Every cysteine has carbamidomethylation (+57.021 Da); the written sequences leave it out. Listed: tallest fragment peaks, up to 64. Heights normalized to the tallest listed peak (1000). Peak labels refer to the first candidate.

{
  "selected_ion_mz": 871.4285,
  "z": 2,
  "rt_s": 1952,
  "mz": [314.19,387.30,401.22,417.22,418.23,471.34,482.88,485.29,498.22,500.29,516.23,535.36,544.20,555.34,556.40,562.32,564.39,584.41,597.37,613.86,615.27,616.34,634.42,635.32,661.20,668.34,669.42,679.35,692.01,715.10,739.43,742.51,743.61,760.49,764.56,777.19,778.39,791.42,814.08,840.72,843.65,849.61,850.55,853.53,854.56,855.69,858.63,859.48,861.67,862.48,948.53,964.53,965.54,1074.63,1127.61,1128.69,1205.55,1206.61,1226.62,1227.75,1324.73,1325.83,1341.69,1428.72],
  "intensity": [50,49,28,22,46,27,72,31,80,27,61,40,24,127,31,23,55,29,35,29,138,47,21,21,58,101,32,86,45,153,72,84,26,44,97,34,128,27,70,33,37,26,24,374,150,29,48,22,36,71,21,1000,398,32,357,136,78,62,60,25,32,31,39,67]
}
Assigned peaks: 964.53 y8; 965.54 y8 iso1; 1127.61 y9; 715.10 y12++; 615.27 b6; 1128.69 y9 iso1; 778.39 b7; 555.34 y4; 668.34 y5; 764.56 y13++; 498.22 b5-H2O; 482.88 y8++; 739.43 y6; 862.48 precursor-H2O++; 814.08 y14++; 1428.72 y12; 516.23 b5; 1226.62 y10; 564.39 y9++; 314.19 b3; 616.34 b6 iso1; 418.23 y3; 760.49 b7-H2O; 1341.69 y11; 597.37 b6-H2O; 669.42 y5 iso1; 1324.73 b12; 1074.63 b10; 556.40 y4 iso1; 1325.83 b12 iso1; 613.86 y10++; 1227.75 y10 iso1
Proposed sequence: DVVSDVYPQALHNER
How sure: 99%
Lower-ranked matches: none in contention
Calculated monoisotopic mass: 1740.8431 Da | Error: -0.4 ppm | Matched intensity: 69% | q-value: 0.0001 | Protein's organism: Trypanosoma brucei | Neutral mass: 1740.842 Da | Order not shown by the fragments: P8-Q9, N13-R15

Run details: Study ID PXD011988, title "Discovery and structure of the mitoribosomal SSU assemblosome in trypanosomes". Source species: Trypanosoma brucei brucei TREU927. Recorded for this sample: strain: TREU927; material: affinity-purified mitoribosomal small subunit assembly intermediate. Digestion enzyme: trypsin. MS/MS acquired on LTQ Orbitrap Elite. Fragments were measured at unit resolution, so match them within 0.5 m/z.